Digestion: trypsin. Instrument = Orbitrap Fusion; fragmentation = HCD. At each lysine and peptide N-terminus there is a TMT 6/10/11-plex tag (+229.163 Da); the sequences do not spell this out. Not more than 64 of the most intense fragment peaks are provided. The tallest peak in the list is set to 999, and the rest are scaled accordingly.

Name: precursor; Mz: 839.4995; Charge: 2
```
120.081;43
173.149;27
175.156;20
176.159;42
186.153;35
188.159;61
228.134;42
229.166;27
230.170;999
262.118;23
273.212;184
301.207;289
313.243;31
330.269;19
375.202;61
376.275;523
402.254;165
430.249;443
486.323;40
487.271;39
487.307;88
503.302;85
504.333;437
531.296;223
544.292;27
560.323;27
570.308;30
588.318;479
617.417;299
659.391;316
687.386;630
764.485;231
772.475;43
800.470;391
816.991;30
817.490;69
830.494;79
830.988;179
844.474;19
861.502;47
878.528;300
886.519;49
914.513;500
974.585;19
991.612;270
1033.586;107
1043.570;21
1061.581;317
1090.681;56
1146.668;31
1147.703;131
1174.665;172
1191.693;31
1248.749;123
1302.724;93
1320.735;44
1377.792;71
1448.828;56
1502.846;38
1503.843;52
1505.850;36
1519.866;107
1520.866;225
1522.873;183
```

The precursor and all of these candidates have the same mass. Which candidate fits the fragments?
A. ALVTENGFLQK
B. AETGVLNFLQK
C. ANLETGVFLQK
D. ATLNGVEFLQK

B.

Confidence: 99%
Assignments: 376.28 (y1), 504.33 (y2), 617.42 (y3), 764.49 (y4), 878.53 (y5), 991.61 (y6), 1090.68 (y7), 1147.70 (y8), 1248.75 (y9), 1377.79 (y10), 301.21 (b1), 430.25 (b2), 531.30 (b3), 588.32 (b4), 687.39 (b5), 800.47 (b6), 914.51 (b7), 1061.58 (b8), 1174.67 (b9), 1302.72 (b10), 486.32 (y2-H2O), 487.31 (y2-NH3), 861.50 (y5-NH3), 974.59 (y6-NH3), 570.31 (b4-H2O), 1043.57 (b8-H2O), 273.21 (a1), 402.25 (a2), 503.30 (a3), 560.32 (a4), 659.39 (a5), 772.48 (a6), 886.52 (a7), 1033.59 (a8), 1146.67 (a9), 830.49 (prec-H2O++), 830.99 (prec-NH3++), 228.13 (int. LN), 262.12 (int. NF), 375.20 (int. LNF), 120.08 (F immonium), 230.17 (intact tag)